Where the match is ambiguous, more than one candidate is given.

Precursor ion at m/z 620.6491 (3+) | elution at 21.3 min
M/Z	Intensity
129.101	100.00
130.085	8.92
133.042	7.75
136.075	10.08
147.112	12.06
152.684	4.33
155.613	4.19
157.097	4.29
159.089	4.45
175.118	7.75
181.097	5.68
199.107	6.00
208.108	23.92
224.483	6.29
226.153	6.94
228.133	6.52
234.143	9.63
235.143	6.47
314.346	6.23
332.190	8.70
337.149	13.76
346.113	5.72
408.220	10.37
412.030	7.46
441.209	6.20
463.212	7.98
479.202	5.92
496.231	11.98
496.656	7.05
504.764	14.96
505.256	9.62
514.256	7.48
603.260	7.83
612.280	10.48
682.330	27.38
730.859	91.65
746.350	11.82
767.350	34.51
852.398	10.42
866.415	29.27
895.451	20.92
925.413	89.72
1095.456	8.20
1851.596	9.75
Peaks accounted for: 129.101 [y1-H2O] | 130.085 [y1-NH3] | 133.042 [imm(C(cam))] | 147.112 [y1] | 157.097 [b3^2] | 226.153 [b2] | 332.190 [y3] | 346.113 [int QC(+57.02)G] | 504.764 [y8^2] | 603.260 [y5-NH3] | 682.330 [y11^2] | 730.859 [y12^2] | 767.350 [y6] | 852.398 [b8] | 866.415 [y15^2] | 895.451 [y7]
Candidate peptides:
  KPSSPPEELKFQC(+57.02)GQK | 99%
PTMs: carbamidomethylation on C13
Elemental formula: C81H130N22O26S
Backbone bonds with an ion: 10 of 15
Source protein: Urokinase-type plasminogen activator (PLAU, P00749)
Protein positions: 156-171
Species: Homo sapiens
Precursor neutral mass: 1858.925 Da
Residues the ladder does not order: P6-E8, F11-C13, G14-Q15

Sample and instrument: Sample organism: Homo sapiens. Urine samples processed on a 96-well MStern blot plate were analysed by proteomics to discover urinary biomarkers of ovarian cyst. Sample conditions: material: urine; method: MStern blot, Q Exactive, 75 min gradient, DDA. Digest: trypsin. The experiment used HCD for fragmentation.